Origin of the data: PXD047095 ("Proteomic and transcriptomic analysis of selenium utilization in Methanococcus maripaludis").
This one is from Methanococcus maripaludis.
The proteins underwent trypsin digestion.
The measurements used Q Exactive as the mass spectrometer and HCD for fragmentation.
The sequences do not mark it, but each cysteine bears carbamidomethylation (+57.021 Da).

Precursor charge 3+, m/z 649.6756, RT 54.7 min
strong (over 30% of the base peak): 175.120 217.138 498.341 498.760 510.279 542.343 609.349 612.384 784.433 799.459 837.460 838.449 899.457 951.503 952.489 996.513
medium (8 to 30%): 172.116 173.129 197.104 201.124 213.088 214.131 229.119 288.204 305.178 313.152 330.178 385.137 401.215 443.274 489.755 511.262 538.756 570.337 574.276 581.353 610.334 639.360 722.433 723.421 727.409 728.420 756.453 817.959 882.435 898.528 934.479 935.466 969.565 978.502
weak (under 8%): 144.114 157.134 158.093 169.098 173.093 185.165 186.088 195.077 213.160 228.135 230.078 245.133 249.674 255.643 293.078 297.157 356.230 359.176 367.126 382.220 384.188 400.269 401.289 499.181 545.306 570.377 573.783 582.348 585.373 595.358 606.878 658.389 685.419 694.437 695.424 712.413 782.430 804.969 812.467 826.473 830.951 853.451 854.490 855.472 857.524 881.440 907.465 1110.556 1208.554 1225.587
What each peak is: 498.76 y(9)²⁺ | 899.46 y(8) | 996.51 y(9) | 784.43 y(7) | 612.38 y(5) | 498.34 y(4) | 837.46 b(8) | 609.35 b(6) | 175.12 y(1) | 951.50 b(9) | 510.28 b(5) | 581.35 a(6) | 197.10 b(2)-NH3 | 213.09 internal-PD | 385.14 internal-PDGD | 978.50 y(9)-H2O | 214.13 b(2) | 722.43 b(7) | 288.20 y(2) | 934.48 b(9)-NH3 | 727.41 y(6) | 305.18 b(6)²⁺ | 882.44 y(8)-NH3 | 489.76 y(9)-H2O²⁺ | 229.12 internal-LD | 201.12 internal-LD-CO | 694.44 a(7) | 185.17 internal-VL-CO | 158.09 y(1)-NH3 | 255.64 b(5)²⁺ | 1225.59 y(11) | 297.16 internal-PAQ | 228.14 internal-QV | 249.67 y(4)²⁺ | 401.29 y(3) | 1208.55 y(11)-NH3 | 382.22 b(4) | 230.08 internal-DN | 595.36 y(5)-NH3 | 499.18 internal-PDGDN | 1110.56 y(10) | 169.10 internal-PA | 213.16 internal-VL | 573.78 b(11)-NH3²⁺
Shortlist:
  GRPAQVLDNPDGDNPIIR, 99%
Formula: C82H135N27O28; Monoisotopic mass: 1945.9970 Da; Share of listed intensity explained: 58%; Bonds covered: 15 of 17; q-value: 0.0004